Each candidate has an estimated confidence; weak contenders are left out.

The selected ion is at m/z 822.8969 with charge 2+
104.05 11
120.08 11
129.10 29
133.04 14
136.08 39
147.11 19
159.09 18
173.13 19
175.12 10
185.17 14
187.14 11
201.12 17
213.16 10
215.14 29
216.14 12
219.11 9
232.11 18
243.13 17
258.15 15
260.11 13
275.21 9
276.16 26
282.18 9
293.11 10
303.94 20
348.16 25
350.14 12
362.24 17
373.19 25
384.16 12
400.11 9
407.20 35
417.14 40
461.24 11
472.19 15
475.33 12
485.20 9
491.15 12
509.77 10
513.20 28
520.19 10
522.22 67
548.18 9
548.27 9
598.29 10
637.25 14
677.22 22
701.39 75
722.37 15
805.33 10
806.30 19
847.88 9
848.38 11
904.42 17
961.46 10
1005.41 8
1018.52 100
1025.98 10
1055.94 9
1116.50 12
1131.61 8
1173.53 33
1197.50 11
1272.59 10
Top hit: LVC[+57.0215]VGPDC[+57.0215]SLFYSK (90%)
Elemental formula: C73H113N17O22S2
Monoisotopic mass: 1643.7688 Da
Bond coverage: 6 of 13
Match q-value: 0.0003
Protein: Cysteine-rich DPF motif domain-containing protein 1 (Cdpf1, Q8R3A2)
Observed mass: 1643.779 Da
Fragment assignments: 120.08 immonium F | 129.10 y1-H2O | 133.04 immonium C(cam) | 136.08 immonium Y | 147.11 y1 | 185.17 a2 | 213.16 b2 | 216.14 y2-H2O | 373.19 b3 | 904.42 y7 | 1116.50 y9 | 1173.53 y10 | 1272.59 y11

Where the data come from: Taxonomy: Mus musculus. MTBE/MeOH/NH4Cl extraction; protein pellet lysed in urea, reduced, alkylated, trypsin digested, C18 desalted; nanoLC Q Exactive HF-X, DDA, positive mode. Conditions of this sample: genotype: wild type; health: healthy. The peptides come from proteins digested with trypsin. These are HCD spectra acquired on Q Exactive HF-X.